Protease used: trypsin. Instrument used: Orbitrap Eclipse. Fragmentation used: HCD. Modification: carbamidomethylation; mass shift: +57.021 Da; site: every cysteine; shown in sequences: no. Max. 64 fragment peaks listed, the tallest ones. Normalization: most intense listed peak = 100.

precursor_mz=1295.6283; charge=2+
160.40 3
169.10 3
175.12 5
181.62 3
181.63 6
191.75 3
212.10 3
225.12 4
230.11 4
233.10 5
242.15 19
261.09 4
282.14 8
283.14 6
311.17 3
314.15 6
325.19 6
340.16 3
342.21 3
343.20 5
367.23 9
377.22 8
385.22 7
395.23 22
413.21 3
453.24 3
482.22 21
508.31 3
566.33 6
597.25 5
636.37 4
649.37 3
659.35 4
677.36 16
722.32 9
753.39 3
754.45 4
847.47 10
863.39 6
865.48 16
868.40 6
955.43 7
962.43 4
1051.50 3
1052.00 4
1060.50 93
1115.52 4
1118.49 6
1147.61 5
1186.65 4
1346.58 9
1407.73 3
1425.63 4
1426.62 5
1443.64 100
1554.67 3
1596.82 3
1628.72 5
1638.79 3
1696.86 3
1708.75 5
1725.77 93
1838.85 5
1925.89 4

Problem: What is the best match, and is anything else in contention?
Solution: LQTQPPSLPGQPPMYSGTIDCFR
Match probability: 99%

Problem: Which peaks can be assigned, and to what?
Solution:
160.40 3 [unassigned]
169.10 3 [unassigned]
175.12 5 [y1]
181.62 3 [unassigned]
181.63 6 [unassigned]
191.75 3 [unassigned]
212.10 3 [internal-QT-H2O]
225.12 4 [b2-NH3]
230.11 4 [internal-QT]
233.10 5 [unassigned]
242.15 19 [b2]
261.09 4 [unassigned]
282.14 8 [internal-PPS]
283.14 6 [internal-PGQ]
311.17 3 [unassigned]
314.15 6 [unassigned]
325.19 6 [b3-H2O]
340.16 3 [unassigned]
342.21 3 [unassigned]
343.20 5 [b3]
367.23 9 [unassigned]
377.22 8 [unassigned]
385.22 7 [unassigned]
395.23 22 [internal-PPSL]
413.21 3 [unassigned]
453.24 3 [b4-H2O]
482.22 21 [y3]
508.31 3 [unassigned]
566.33 6 [unassigned]
597.25 5 [y4]
636.37 4 [unassigned]
649.37 3 [unassigned]
659.35 4 [unassigned]
677.36 16 [unassigned]
722.32 9 [y12++]
753.39 3 [unassigned]
754.45 4 [unassigned]
847.47 10 [b8-H2O]
863.39 6 [y15++]
865.48 16 [b8]
868.40 6 [y7]
955.43 7 [y8]
962.43 4 [unassigned]
1051.50 3 [y19-H2O++]
1052.00 4 [y19-NH3++]
1060.50 93 [y19++]
1115.52 4 [y20-H2O++]
1118.49 6 [y9]
1147.61 5 [b11]
1186.65 4 [unassigned]
1346.58 9 [y11]
1407.73 3 [unassigned]
1425.63 4 [y12-H2O]
1426.62 5 [y12-NH3]
1443.64 100 [y12]
1554.67 3 [y13-NH3]
1596.82 3 [unassigned]
1628.72 5 [y14]
1638.79 3 [unassigned]
1696.86 3 [unassigned]
1708.75 5 [y15-NH3]
1725.77 93 [y15]
1838.85 5 [y16]
1925.89 4 [y17]

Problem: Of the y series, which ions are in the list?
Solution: y1, y3, y4, y7, y8, y9, y11, y12, y14, y15, y16, y17 and y19.